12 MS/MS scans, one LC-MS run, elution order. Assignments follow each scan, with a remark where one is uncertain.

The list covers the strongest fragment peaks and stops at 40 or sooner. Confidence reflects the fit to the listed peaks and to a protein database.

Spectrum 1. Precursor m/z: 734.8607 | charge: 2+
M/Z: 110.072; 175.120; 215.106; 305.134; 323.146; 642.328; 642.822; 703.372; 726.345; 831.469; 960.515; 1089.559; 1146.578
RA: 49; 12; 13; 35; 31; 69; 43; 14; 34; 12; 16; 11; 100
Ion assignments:
  175.120 y1 +R
  703.372 y6
  831.469 y7 +K
  960.515 y8 +E
  1089.559 y9 +E
  1146.578 y10 +G
  642.328 y11(2+) +H
  323.146 b3 +NAH
  305.134 b3-H2O
  726.345 parent-NH3(2+)
  110.072 immonium H
Best match: NAHGEEKENLTAR - very high
Error: +0.2 ppm
Cleavages seen: 7 of 12
Source protein: Inter-alpha-trypsin inhibitor heavy chain H3 (ITIH3, Q06033)
Location: 572-584

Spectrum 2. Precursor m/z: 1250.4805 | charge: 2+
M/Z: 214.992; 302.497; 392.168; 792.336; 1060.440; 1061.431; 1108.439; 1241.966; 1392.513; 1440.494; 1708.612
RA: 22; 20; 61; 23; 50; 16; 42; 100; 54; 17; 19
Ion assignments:
  392.168 y3 +C(cam)GR
  792.336 y6 +ERD
  1108.439 y9 +NSD
  1060.440 b9
  1392.513 b12 +C(cam)GD
  1708.612 b15 +NSD
  1241.966 parent-NH3(2+)
Best match: KLEC(cam)NGENDC(cam)GDNSDERDC(cam)GR - low

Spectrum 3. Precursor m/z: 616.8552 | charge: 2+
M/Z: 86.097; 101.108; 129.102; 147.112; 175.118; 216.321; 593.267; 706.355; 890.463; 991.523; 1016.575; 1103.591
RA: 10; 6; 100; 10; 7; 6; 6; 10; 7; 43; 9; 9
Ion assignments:
  147.112 y1 +K
  593.267 y5
  706.355 y6 +I
  890.463 y8 +AI
  991.523 y9 +T
  129.102 y1-H2O
  101.108 a1
  86.097 immonium L/I
Best match: KITAIITQGC(cam)K - very high
Error: +0.0 ppm
Cleavages seen: 5 of 10
Source protein: Coagulation factor V (F5, P12259)
Location: 2132-2142

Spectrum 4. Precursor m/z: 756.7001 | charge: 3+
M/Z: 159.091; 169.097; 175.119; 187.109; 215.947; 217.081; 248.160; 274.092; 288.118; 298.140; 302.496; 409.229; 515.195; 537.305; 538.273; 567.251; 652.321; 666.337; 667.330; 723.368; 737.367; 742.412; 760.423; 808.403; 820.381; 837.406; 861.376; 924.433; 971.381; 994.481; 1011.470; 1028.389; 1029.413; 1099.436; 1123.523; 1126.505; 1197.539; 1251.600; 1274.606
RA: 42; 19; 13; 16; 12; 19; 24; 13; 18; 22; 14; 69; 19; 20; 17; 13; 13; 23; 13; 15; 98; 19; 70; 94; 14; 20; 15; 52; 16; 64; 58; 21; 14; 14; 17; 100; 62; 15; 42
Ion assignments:
  175.119 y1 +R
  409.229 y3 +PH
  538.273 y4 +E
  666.337 y5 +Q
  737.367 y6 +A
  808.403 y7 +A
  994.481 y8 +W
  1123.523 y9 +E
  1251.600 y10 +Q
  760.423 b8
  1274.606 b12
  742.412 b8-H2O
  515.195 PC(cam)QE internal
  159.091 immonium W
Best match: KATTVTGTPC(cam)QEWAAQEPHR - very high
Error: +1.4 ppm
Cleavages seen: 10 of 19
Source protein: Apolipoprotein(a) (LPA, P08519)
Location: 1732-1751

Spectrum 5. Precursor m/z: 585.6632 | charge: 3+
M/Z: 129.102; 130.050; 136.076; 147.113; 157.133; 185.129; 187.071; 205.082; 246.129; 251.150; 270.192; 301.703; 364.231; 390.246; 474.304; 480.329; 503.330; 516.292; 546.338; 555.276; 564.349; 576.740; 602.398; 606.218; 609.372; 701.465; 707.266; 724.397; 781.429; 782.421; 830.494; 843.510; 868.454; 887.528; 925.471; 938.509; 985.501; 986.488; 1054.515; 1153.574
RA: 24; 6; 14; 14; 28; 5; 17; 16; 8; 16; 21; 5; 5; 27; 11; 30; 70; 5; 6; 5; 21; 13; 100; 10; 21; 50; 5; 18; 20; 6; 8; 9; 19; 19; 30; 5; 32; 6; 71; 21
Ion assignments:
  147.113 y1 +K
  390.246 y3 +SR
  503.330 y4 +L
  602.398 y5 +V
  301.703 y5(2+)
  701.465 y6 +V
  887.528 y8 +GE
  516.292 y10(2+) +GS
  270.192 b2 +RI
  480.329 b4 +PI
  609.372 b5 +E
  724.397 b6 +D
  868.454 b8 +GS
  925.471 b9 +G
  1054.515 b10 +E
  1153.574 b11 +V
  129.102 y1-H2O
  187.071 GE internal
Best match: RIPIEDGSGEVVLSRK - very high
Error: -0.5 ppm
Cleavages seen: 11 of 15
Source protein: Complement C3 (C3, P01024)
Location: 290-305

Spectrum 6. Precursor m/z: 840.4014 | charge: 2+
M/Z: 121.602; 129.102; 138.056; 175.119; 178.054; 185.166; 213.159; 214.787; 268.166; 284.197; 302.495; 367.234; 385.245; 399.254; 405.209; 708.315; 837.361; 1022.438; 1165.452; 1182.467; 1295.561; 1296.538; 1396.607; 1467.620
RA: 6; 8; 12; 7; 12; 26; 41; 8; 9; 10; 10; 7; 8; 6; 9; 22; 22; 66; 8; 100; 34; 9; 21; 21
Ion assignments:
  175.119 y1 +R
  405.209 y3 +TE
  708.315 y6 +STD
  837.361 y7 +E
  1022.438 y9 +GQ
  1182.467 y10 +C(cam)
  1295.561 y11 +L
  1396.607 y12 +T
  1467.620 y13 +A
  213.159 b2 +VL
  284.197 b3 +A
  385.245 b4 +T
  1165.452 y10-NH3
  367.234 b4-H2O
  185.166 a2
Best match: VLATLC(cam)GQESTDTER - very high
Error: +3.0 ppm
Cleavages seen: 9 of 14
Source protein: Mannan-binding lectin serine protease 2 (MASP2, O00187)
Location: 85-99

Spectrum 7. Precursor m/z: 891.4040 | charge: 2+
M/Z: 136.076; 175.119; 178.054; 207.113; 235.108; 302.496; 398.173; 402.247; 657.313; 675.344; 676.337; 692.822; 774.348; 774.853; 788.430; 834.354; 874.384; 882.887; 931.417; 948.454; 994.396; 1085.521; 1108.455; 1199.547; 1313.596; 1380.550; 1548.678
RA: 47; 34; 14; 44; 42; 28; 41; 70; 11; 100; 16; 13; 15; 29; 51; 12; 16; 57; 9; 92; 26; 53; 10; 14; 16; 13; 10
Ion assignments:
  175.119 y1 +R
  402.247 y3 +LN
  675.344 y6 +GTD
  788.430 y7 +I
  948.454 y8 +C(cam)
  1085.521 y9 +H
  1199.547 y10 +N
  1313.596 y11 +N
  657.313 y11(2+)
  692.822 y12(2+) +A
  774.348 y13(2+) +Y
  235.108 b2 +SF
  398.173 b3 +Y
  834.354 b7
  994.396 b8 +C(cam)
  1380.550 b12
  931.417 y8-NH3
  207.113 a2
  882.887 parent-NH3(2+)
  136.076 immonium Y
Best match: SFYANNHC(cam)IGTDLNR - very high
Error: -0.9 ppm
Cleavages seen: 10 of 14
Source protein: Carboxypeptidase B2 (CPB2, Q96IY4)
Location: 243-257

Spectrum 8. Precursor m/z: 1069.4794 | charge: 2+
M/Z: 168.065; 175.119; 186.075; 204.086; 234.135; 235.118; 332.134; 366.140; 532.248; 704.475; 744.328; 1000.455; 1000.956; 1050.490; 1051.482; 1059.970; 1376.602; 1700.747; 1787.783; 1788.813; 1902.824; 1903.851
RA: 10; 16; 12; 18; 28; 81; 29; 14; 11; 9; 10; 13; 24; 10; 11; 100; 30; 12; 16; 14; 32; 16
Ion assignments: nothing assigned
Best match: none found

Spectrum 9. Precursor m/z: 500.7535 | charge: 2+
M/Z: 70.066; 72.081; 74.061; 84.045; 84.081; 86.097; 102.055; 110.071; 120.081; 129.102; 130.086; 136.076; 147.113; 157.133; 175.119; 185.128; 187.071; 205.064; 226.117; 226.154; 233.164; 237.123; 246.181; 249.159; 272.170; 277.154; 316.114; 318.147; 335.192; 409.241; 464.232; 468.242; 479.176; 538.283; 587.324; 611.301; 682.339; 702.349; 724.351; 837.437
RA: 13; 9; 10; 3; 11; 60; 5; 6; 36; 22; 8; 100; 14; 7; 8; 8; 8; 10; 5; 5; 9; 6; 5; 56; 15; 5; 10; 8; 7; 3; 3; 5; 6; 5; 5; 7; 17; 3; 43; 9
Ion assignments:
  147.113 y1 +K
  246.181 y2 +V
  409.241 y3 +Y
  538.283 y4 +E
  724.351 y6 +GE
  837.437 y7 +L
  277.154 b2 +YL
  129.102 y1-H2O
  130.086 y1-NH3
  249.159 a2
  187.071 GE internal
  316.114 GEE internal
  479.176 GEEY internal
  72.081 immonium V
  84.045 immonium E-H2O
  84.081 immonium K-NH3
  86.097 immonium L/I
  102.055 immonium E
  136.076 immonium Y
Best match: YLGEEYVK - very high
Error: +1.1 ppm
Cleavages seen: 6 of 7
Source protein: Serotransferrin (TF, P02787)
Location: 669-676

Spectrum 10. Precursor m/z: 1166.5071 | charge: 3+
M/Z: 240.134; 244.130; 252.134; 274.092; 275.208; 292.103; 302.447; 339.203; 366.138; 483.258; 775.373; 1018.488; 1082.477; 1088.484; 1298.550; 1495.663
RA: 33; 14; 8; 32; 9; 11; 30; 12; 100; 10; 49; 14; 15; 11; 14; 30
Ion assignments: nothing assigned
Best match: not identified

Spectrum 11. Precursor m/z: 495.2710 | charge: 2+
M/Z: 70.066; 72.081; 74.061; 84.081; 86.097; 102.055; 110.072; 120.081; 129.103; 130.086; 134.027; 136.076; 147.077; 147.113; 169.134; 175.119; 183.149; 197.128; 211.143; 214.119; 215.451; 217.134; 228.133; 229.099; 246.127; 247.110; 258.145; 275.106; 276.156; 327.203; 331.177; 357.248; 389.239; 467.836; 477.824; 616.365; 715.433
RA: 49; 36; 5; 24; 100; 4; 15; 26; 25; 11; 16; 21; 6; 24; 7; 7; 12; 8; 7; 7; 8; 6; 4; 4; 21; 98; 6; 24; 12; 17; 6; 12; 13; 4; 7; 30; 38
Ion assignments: nothing assigned
Best match: no confident match

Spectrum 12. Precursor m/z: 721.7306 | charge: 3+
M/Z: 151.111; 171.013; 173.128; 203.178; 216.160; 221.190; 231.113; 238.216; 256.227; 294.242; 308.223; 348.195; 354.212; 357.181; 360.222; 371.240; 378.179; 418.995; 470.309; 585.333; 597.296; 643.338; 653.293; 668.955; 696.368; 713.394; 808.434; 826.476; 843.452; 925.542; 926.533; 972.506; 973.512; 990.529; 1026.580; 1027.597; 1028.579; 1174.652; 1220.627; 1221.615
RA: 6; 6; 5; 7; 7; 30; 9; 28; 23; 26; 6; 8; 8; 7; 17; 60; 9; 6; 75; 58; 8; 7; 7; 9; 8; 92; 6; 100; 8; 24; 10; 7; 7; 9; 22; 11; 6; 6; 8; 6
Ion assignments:
  371.240 y3 +PVR
  470.309 y4 +V
  585.333 y5 +D
  713.394 y6 +Q
  826.476 y7 +L
  925.542 y8 +V
  1026.580 y9 +T
  643.338 b6
  843.452 b8 +SL
  990.529 b9 +F
  354.212 y3-NH3
  696.368 y6-NH3
  348.195 y6-H2O(2+)
  972.506 b9-H2O
  1220.627 b11-H2O
  1221.615 b11-NH3
  973.512 b9-H2O+i
Best match: VSNQTLSLFFTVLQDVPVR - very high
Error: -1.7 ppm
Cleavages seen: 10 of 18
Source protein: Alpha-2-macroglobulin (A2M, P01023)
Location: 1422-1440

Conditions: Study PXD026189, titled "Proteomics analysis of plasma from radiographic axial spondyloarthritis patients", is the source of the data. Sample: Homo sapiens. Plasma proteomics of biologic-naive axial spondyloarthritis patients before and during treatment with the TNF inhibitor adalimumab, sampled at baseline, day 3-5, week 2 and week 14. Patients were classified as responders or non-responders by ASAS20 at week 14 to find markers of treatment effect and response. Experimental condition: material: depleted plasma; treatment: adalimumab; clinical group: axial spondyloarthritis, non-responder. The proteins had been digested by trypsin. MS instrument: Q Exactive HF.